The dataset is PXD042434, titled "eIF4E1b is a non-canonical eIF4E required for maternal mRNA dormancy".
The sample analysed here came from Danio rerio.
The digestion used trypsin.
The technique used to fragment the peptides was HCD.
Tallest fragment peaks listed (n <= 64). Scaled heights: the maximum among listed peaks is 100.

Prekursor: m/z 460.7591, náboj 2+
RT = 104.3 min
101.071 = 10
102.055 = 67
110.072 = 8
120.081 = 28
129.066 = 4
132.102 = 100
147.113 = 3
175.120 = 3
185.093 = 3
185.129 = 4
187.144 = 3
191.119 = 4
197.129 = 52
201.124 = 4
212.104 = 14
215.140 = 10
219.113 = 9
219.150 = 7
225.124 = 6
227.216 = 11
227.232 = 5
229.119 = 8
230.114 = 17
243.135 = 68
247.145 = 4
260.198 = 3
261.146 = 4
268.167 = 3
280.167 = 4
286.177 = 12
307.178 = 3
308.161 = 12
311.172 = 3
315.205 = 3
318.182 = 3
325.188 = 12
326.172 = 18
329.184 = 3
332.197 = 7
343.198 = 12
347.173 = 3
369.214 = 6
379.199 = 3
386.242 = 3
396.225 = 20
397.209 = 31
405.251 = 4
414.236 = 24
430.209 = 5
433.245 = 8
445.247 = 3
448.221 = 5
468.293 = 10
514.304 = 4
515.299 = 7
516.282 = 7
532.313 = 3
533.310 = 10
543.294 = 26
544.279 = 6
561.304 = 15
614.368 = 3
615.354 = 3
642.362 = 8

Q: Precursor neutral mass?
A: 919.504 Da, i.e. (m/z − 1.00728) × 2.

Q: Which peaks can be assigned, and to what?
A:
101.071: a1
102.055: imm E
120.081: imm F
132.102: y1
185.129: LA internal
187.144: TL-CO internal
191.119: AF-CO internal
197.129: TL-H2O internal
201.124: VE-CO internal
212.104: b2-H2O
215.140: TL internal
219.113: AF internal
219.150: FV-CO internal
229.119: VE internal
230.114: b2
243.135: y2-H2O
247.145: FV internal
261.146: y2
268.167: TLA-H2O internal
286.177: TLA internal
315.205: a3
318.182: AFV internal
325.188: b3-H2O
326.172: b3-NH3
332.197: LAF internal
343.198: b3
386.242: a4
396.225: b4-H2O
397.209: b4-NH3
414.236: b4
433.245: TLAF internal
533.310: a5
543.294: b5-H2O
544.279: b5-NH3
561.304: b5
642.362: b6-H2O

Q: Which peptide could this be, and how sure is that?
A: QTLAFVEI
Certainty: secure, 99%